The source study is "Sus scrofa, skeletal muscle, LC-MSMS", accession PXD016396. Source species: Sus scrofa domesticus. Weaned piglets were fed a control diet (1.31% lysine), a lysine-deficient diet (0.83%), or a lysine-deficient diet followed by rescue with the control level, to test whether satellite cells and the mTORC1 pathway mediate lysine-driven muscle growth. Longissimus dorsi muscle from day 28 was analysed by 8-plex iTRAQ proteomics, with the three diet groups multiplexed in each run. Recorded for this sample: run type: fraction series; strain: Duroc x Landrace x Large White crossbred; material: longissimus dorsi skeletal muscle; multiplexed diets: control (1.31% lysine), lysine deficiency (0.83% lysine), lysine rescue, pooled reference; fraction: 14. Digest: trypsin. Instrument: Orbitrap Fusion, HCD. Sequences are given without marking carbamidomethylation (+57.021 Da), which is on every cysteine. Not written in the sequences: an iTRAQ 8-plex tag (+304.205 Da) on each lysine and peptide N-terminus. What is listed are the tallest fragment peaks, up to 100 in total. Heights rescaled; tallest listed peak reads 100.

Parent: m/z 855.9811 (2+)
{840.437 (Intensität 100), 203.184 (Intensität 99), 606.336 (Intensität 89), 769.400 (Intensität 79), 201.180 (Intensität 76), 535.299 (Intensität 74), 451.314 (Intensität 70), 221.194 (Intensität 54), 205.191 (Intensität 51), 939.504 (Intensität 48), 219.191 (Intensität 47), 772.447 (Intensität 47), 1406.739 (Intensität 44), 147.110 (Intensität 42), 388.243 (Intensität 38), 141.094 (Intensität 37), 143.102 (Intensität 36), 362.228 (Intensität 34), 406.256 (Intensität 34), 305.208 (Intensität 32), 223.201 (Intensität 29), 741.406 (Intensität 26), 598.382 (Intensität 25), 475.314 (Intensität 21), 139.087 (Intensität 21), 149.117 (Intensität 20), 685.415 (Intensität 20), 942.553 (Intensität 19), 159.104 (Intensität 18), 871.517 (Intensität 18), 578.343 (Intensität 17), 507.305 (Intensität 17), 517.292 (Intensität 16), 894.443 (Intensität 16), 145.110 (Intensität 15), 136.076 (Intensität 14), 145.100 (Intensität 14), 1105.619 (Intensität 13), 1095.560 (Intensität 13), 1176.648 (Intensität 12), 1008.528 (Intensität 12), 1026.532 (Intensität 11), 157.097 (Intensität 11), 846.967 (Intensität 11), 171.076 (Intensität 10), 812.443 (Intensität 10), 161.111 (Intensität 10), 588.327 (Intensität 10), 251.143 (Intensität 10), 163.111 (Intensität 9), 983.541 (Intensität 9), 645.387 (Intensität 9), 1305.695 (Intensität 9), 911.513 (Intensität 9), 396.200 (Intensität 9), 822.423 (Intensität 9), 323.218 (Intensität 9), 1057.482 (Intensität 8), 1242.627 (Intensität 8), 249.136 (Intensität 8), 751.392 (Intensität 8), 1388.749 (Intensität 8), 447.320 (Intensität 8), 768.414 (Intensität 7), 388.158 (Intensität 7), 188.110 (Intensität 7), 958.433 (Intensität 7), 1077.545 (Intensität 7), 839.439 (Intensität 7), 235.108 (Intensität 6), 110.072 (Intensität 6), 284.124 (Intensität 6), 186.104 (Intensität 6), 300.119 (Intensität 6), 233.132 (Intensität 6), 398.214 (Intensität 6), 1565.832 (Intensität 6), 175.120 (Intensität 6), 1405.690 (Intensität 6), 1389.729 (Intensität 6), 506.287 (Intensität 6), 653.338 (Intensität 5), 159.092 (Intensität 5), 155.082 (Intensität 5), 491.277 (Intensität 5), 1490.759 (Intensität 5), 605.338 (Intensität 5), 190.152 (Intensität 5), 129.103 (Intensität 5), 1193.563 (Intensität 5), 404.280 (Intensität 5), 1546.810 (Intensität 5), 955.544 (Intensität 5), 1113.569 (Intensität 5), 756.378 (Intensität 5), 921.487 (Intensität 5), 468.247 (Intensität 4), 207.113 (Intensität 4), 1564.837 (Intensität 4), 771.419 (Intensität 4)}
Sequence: TEAYAVSSFK
P(correct): 0.99
PTMs: only the fixed ones; Theoretical neutral mass: 1709.9450 Da; Error: +1.6 ppm; Intensity explained: 45%; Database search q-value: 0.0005; Observed mass: 1709.948 Da; Stretches of unproven order: none
Peak labels: b5 (840.437); b3 (606.336); b4 (769.400); b2 (535.299); y1 (451.314); b6 (939.504); y4 (772.447); b1 (406.256); a4 (741.406); y2 (598.382); y3 (685.415); y6 (942.553); y5 (871.517); a3 (578.343); a2 (507.305); b2-H2O (517.292); immonium Y (136.076); y7 (1105.619); b8-H2O (1095.560); y8 (1176.648); b7-H2O (1008.528); b7 (1026.532); precursor-H2O²⁺ (846.967); a5 (812.443); b3-H2O (588.327); y9 (1305.695); a6 (911.513); b5-H2O (822.423); b9-H2O (1242.627); b4-H2O (751.392); int AY (235.108); b8 (1113.569); b6-H2O (921.487); int AY-CO (207.113)